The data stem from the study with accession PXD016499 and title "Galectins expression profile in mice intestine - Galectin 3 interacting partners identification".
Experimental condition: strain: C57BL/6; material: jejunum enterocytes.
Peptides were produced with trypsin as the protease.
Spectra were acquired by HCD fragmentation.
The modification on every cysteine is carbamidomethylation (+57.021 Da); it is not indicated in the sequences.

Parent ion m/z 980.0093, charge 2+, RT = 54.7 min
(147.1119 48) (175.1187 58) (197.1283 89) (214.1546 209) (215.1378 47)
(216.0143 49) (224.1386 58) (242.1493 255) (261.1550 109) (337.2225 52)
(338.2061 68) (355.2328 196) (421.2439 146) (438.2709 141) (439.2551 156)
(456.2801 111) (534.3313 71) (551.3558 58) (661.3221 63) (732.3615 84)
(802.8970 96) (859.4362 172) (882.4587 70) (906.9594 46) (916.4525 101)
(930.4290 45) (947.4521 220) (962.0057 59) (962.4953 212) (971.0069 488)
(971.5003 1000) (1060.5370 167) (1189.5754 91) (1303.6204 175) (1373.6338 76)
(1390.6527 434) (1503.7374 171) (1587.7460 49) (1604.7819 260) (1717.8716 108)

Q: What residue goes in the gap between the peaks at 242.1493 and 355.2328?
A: The distance between the peaks is 113.0835, which fits the residue mass of leucine or isoleucine (L/I), 113.0841.

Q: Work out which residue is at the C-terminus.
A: Lysine (K).

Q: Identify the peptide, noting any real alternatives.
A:
- QLLTLSNELSQARDENK [99%]

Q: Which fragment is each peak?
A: 147.1119 -> y1, 197.1283 -> int(LT-H2O), 214.1546 -> a2, 215.1378 -> int(LT), 224.1386 -> b2-H2O, 242.1493 -> b2, 261.1550 -> y2, 337.2225 -> b3-H2O, 338.2061 -> b3-NH3, 355.2328 -> b3, 438.2709 -> b4-H2O, 439.2551 -> b4-NH3, 456.2801 -> b4, 551.3558 -> b5-H2O, 661.3221 -> y5, 732.3615 -> y6, 802.8970 -> y14++, 859.4362 -> y15++, 882.4587 -> b8-NH3, 906.9594 -> b16++, 930.4290 -> y8-NH3, 947.4521 -> y8, 971.0069 -> p-H2O++, 971.5003 -> p-NH3++, 1060.5370 -> y9, 1189.5754 -> y10, 1303.6204 -> y11, 1373.6338 -> y12-NH3, 1390.6527 -> y12, 1503.7374 -> y13, 1587.7460 -> y14-NH3, 1604.7819 -> y14, 1717.8716 -> y15

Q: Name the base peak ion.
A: m/z 971.5003: p-NH3++, the whole peptide after loss of ammonia.